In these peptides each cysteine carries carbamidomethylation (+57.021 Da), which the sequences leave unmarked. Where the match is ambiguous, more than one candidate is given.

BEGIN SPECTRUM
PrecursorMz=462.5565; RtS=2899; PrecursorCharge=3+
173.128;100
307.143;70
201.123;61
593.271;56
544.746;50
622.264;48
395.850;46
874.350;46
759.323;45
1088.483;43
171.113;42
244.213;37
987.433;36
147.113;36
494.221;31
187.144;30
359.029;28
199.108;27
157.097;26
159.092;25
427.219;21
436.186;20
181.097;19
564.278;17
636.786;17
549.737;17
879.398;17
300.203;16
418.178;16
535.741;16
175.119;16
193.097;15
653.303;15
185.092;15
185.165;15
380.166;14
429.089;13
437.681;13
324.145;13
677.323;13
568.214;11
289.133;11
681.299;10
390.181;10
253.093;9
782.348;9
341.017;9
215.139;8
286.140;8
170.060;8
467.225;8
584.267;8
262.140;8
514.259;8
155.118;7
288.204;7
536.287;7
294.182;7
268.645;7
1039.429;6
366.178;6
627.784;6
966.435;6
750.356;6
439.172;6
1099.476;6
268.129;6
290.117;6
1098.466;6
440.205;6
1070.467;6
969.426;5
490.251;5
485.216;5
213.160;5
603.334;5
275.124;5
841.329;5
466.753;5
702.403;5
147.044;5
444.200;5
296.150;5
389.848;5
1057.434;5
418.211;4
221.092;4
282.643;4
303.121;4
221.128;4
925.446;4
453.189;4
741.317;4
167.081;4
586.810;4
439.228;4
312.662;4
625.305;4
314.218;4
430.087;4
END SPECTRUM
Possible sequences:
#1 ISPTLDHWECK: confident, 99%
Calculated mass: 1384.6445 Da; Matched intensity: 73%; Bond coverage: 10 of 10; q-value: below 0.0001; Taxon: Entamoeba histolytica; Measured neutral mass: 1384.648 Da; Stretches of unproven order: none
Annotated peaks:
| m/z | ion |
|---|---|
| 147.113 | y1 |
| 307.143 | y2 |
| 436.186 | y3 |
| 622.264 | y4 |
| 759.323 | y5 |
| 380.166 | y5^2 |
| 874.350 | y6 |
| 437.681 | y6^2 |
| 987.433 | y7 |
| 494.221 | y7^2 |
| 1088.483 | y8 |
| 544.746 | y8^2 |
| 593.271 | y9^2 |
| 395.850 | y9^3 |
| 636.786 | y10^2 |
| 201.123 | b2 |
| 289.133 | y2-18 |
| 290.117 | y2-17 |
| 418.178 | y3-18 |
| 303.121 | y4-17^2 |
| 741.317 | y5-18 |
| 969.426 | y7-18 |
| 485.216 | y7-18^2 |
| 1070.467 | y8-18 |
| 535.741 | y8-18^2 |
| 584.267 | y9-18^2 |
| 627.784 | y10-18^2 |
| 173.128 | a2 |
| 157.097 | int SP-28 |
| 167.081 | int SP-18 |
| 171.113 | int PT-28 |
| 181.097 | int PT-18 |
| 185.092 | int SP |
| 187.144 | int TL-28 |
| 199.108 | int PT |
| 215.139 | int TL |
| 253.093 | int DH |
| 268.129 | int SPT-18 |
| 286.140 | int SPT |
| 296.150 | int HW-28 |
| 324.145 | int HW |
| 366.178 | int LDH |
| 427.219 | int PTLD |
| 439.172 | int DHW |
| 453.189 | int HWE |
| 467.225 | int TLDH |
| 564.278 | int PTLDH |
| 568.214 | int DHWE |
| 750.356 | int PTLDHW |
| 159.092 | Imm-W |

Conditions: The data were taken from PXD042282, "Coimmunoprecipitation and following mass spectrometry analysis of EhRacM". Sampled organism(s): Entamoeba histolytica HM-1:IMSS. Sample details: strain: HM-1:IMSS; material: trophozoites; genotype: empty vector (pEhEx-HA mock); treatment: DSP crosslinking; medium: BIS medium; extract: anti-HA co-immunoprecipitation eluate. Proteins were subjected to digestion with trypsin. The spectra were recorded on Orbitrap Fusion Lumos.